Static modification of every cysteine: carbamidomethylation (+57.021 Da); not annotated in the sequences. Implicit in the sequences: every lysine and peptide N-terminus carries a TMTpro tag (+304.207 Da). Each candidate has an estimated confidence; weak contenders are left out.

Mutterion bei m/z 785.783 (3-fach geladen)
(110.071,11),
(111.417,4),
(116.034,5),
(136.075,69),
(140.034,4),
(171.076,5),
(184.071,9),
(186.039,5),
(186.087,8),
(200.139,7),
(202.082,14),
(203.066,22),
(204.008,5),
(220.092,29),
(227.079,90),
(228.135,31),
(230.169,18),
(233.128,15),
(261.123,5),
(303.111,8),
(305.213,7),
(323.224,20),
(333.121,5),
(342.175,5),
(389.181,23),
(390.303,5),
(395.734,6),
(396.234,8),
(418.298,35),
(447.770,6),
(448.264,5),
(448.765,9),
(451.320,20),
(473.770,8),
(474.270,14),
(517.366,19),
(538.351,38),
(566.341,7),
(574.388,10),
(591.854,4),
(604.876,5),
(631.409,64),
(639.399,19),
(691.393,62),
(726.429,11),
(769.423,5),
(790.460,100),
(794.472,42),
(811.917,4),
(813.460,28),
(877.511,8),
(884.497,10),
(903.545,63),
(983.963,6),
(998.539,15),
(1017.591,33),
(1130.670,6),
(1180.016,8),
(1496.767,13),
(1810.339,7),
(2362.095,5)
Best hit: LSADVINLNINASSTSK - near certain
Mods: only the fixed ones
Formula: C89[13C]14H177N23[15N]4O34
Share of listed intensity explained: 40%
Bonds covered: 13 of 16
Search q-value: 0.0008
Measured neutral mass: 2354.327 Da
Order not shown by the fragments: S2-D4, N9-I10
Annotation:
305.213  intact tag
342.175  internal-NLN
390.303  a1
418.298  b1
451.320  y1
538.351  y2
639.399  y3
691.393  b4
726.429  y4
790.460  b5
813.460  y5
884.497  y6
903.545  b6
998.539  y7
1017.591  b7
1130.670  b8

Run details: Enzyme used for proteolysis: trypsin. Mass spectrometer used: Orbitrap Exploris 480. The software merged each recognised isotope cluster into one peak at charge 1.